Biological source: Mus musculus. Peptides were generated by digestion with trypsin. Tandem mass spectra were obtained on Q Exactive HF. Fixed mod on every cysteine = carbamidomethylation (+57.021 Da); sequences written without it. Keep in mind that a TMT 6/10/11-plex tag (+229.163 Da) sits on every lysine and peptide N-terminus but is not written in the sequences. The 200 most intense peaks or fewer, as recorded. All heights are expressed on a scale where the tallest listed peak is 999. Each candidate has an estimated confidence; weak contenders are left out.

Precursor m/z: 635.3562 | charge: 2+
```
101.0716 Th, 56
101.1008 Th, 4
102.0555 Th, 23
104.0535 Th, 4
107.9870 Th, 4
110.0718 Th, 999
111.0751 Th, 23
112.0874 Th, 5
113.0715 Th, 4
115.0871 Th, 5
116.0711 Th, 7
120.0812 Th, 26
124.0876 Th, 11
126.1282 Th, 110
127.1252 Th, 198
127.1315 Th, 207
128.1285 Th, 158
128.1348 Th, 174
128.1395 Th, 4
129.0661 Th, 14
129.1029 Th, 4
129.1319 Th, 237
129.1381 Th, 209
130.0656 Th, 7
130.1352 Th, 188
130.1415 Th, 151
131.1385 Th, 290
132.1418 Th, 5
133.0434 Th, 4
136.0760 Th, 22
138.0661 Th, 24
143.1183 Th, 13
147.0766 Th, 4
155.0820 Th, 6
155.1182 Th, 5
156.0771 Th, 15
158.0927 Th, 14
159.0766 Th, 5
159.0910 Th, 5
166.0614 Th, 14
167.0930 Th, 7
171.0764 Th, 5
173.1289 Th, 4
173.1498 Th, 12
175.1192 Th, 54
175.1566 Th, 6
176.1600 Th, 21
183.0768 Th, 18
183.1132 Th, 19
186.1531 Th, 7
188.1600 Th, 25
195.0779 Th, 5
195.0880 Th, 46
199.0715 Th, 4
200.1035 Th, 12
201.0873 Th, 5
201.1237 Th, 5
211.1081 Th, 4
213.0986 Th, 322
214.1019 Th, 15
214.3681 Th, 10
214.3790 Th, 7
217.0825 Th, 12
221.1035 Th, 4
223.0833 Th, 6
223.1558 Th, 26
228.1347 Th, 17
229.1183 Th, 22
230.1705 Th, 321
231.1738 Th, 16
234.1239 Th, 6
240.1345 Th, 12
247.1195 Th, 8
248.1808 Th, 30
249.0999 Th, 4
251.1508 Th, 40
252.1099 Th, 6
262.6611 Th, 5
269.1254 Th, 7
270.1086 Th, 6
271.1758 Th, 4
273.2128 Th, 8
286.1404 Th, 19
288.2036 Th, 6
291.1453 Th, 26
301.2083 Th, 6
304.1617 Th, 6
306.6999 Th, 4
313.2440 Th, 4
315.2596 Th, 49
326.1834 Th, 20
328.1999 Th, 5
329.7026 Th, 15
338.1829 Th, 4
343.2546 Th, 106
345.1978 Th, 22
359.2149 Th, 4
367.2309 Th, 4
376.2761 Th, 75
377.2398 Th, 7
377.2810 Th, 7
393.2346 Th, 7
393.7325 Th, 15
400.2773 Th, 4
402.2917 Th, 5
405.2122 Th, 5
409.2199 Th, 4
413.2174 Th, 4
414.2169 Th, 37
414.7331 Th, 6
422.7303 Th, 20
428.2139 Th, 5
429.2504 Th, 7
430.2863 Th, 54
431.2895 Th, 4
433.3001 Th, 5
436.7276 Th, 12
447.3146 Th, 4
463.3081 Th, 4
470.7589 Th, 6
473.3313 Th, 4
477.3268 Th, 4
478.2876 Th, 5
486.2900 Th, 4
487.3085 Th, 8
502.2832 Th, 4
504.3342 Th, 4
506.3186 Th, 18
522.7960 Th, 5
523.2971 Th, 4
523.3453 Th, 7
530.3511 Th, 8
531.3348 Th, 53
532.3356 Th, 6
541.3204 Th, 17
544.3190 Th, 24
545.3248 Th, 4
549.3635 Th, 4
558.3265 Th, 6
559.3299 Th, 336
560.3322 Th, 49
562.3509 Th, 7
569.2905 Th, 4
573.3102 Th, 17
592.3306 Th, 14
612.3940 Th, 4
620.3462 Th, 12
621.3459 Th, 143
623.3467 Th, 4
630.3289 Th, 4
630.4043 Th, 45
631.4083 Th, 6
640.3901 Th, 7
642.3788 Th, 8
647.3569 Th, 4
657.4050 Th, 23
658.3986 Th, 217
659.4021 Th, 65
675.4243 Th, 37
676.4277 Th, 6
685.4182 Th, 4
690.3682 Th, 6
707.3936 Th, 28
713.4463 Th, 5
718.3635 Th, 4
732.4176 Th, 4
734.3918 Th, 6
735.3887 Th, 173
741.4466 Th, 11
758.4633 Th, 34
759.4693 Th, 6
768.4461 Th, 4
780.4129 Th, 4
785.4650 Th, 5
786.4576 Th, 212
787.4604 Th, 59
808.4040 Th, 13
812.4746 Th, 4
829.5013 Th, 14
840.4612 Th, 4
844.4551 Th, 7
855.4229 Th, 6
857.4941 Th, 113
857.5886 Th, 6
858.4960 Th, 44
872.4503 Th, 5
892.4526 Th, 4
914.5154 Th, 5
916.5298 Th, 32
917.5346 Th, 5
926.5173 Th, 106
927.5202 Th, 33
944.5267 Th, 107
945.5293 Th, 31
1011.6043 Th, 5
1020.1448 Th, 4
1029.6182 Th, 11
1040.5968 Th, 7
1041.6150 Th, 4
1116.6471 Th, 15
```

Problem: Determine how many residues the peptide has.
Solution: 10 residues long.

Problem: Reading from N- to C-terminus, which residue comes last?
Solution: Glycine, symbol G.

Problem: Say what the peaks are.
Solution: y2 213.0986 | y3 326.1834 | y4 413.2174 | b1 343.2546 | b2 430.2863 | b3 559.3299 | b4 658.3986 | b5 786.4576 | b6 857.4941 | b7 944.5267 | y2-H2O 195.0880 | b3-H2O 541.3204 | b4-H2O 640.3901 | b5-H2O 768.4461 | b6-NH3 840.4612 | b7-H2O 926.5173 | a1 315.2596 | a2 402.2917 | a3 531.3348 | a4 630.4043 | a5 758.4633 | a6 829.5013 | a7 916.5298 | int AS 159.0766 | int SL-CO 173.1289 | int SL-H2O 183.1132 | int SE-H2O 199.0715 | int QA 200.1035 | int SL 201.1237 | int EV-H2O 211.1081 | int SE 217.0825 | int LH-CO 223.1558 | int VQ 228.1347 | int EV 229.1183 | int LH 251.1508 | int SLH 338.1829 | int ASLH 409.2199 | int EVQA 428.2139 | imm(Q) 101.0716 | imm(E) 102.0555 | imm(H) 110.0718 | cleaved tag 230.1705 | tag reporter 126.1282 | tag reporter 127.1252 | tag reporter 127.1315 | tag reporter 128.1285 | tag reporter 128.1348 | tag reporter 128.1395 | tag reporter 129.1319 | tag reporter 129.1381 | tag reporter 130.1352 | tag reporter 130.1415 | tag reporter 131.1385 | imm(H) 13C 111.0751 | tag reporter 13C 132.1418 | y2 13C 214.1019 | cleaved tag 13C 231.1738 | b2 13C 431.2895 | a3 13C 532.3356 | b3 13C 560.3322 | a4 13C 631.4083 | b4 13C 659.4021 | a5 13C 759.4693 | b5 13C 787.4604 | b6 13C 858.4960 | a7 13C 917.5346 | b7-H2O 13C 927.5202 | b7 13C 945.5293

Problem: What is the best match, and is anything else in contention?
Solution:
1. LSEVQASLHG (confident)

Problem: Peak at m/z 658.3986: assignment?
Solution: m/z 658.3986 corresponds to b4, i.e. the first 4 residues (LSEV), charge 1+.

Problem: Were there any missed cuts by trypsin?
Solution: None.

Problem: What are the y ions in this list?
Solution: y2, y3 and y4.